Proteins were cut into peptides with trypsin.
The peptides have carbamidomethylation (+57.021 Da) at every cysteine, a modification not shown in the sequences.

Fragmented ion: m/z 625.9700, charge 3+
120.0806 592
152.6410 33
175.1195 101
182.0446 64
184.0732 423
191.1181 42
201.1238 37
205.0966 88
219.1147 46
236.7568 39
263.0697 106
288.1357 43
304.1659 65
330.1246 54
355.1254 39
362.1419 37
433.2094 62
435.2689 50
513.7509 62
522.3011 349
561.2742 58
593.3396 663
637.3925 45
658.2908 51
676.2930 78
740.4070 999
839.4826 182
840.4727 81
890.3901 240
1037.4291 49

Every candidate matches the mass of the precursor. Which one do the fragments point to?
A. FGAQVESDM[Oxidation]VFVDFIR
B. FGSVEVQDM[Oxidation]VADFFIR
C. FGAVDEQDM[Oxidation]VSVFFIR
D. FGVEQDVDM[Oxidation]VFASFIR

Select D (FGVEQDVDM[Oxidation]VFASFIR). How many b and y ions match? 3 for A, 3 for B, 3 for C and 13 for D.

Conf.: 99%
Peak annotations:
- y1, 175.12
- y3, 435.27
- y4, 522.30
- y5, 593.34
- y6, 740.41
- y7, 839.48
- b2, 205.10
- b3, 304.17
- b4, 433.21
- b5, 561.27
- b6, 676.29
- b8, 890.39
- b9, 1037.43
- b6-H2O, 658.29
- FA-CO internal, 191.12
- FA internal, 219.11
- DM[Oxidation] internal, 263.07
- immonium F, 120.08